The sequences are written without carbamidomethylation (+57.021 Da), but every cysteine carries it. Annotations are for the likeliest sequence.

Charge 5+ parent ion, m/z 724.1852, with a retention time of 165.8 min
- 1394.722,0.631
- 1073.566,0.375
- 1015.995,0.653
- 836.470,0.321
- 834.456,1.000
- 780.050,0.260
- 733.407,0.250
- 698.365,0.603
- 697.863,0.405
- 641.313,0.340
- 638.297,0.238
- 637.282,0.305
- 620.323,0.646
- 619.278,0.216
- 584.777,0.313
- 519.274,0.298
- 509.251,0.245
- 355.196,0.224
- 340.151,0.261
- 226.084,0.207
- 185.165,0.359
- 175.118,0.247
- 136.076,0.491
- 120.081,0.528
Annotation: none made
Plausible peptides: no peptide assigned

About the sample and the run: The biological material was derived from Homo sapiens. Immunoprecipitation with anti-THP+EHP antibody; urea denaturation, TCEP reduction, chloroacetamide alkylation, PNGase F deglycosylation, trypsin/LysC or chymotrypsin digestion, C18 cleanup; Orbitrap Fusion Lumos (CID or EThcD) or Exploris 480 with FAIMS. Conditions of this sample: material: urine; method: Orbitrap Exploris 480, FAIMS 3 compensation voltages, 180 min gradient. Proteolytic enzyme: trypsin. Spectra were acquired by HCD fragmentation.